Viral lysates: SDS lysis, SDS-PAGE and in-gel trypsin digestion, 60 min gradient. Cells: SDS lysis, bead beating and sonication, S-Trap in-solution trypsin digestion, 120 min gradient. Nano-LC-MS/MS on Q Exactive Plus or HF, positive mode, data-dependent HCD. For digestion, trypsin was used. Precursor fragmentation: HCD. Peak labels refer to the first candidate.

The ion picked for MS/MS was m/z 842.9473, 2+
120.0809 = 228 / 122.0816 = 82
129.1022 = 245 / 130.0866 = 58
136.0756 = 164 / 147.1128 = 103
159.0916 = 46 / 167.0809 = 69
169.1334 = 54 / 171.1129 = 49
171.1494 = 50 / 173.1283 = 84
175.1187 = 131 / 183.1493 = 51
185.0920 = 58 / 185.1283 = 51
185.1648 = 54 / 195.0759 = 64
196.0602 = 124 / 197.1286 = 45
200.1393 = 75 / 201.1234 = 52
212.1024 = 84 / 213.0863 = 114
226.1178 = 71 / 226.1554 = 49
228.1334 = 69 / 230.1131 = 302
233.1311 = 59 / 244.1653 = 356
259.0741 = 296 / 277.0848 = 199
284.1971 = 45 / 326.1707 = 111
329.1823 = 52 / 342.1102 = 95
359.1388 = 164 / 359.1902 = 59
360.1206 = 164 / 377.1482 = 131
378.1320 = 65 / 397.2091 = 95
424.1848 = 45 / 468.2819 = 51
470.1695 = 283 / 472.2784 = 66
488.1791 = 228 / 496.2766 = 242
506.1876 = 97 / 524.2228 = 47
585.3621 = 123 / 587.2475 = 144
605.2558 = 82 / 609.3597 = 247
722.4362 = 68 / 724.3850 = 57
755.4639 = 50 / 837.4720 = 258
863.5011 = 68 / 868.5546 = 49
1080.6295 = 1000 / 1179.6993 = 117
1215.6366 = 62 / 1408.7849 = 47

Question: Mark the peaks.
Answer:
y1 +K: 147.1128
y2 +P: 244.1653
y3 +D: 359.1902
y4 +I: 472.2784
y5 +I: 585.3621
y7 +AV: 755.4639
y8 +I: 868.5546
y10 +PD: 1080.6295
y11 +V: 1179.6993
y13 +TQ: 1408.7849
b2 +EM[Oxidation]: 277.0848
b3 +T: 378.1320
b4 +Q: 506.1876
b5 +V: 605.2558
y1-H2O: 129.1022
y1-NH3: 130.0866
y2-H2O: 226.1554
b2-CH4SO: 213.0863
b2-H2O: 259.0741
b3-H2O: 360.1206
b4-H2O: 488.1791
b5-H2O: 587.2475
internal VP-CO: 169.1334
internal AV: 171.1129
internal IA: 185.1283
internal VP: 197.1286
internal QV-CO: 200.1393
internal TQ-H2O: 212.1024
internal QV: 228.1334
internal TQ: 230.1131
internal IAV: 284.1971
internal PDI: 326.1707
internal TQV: 329.1823
internal M[Oxidation]TQ-H2O: 359.1388
internal M[Oxidation]TQ: 377.1482
internal PDIA: 397.2091
internal PDIAV: 496.2766
internal PDIAVI: 609.3597

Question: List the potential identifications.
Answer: EM[Oxidation]TQVPDIAVIIDPK (very strong)

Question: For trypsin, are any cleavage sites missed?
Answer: No, none.

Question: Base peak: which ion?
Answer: The ion observed at m/z 1080.6295 is y10. It represents the last 10 residues (PDIAVIIDPK), charge 1+.

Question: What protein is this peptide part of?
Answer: Small ribosomal subunit protein uS2c (rps2, A0A891ZN66, Phaeocystis globosa), residues 153 to 167.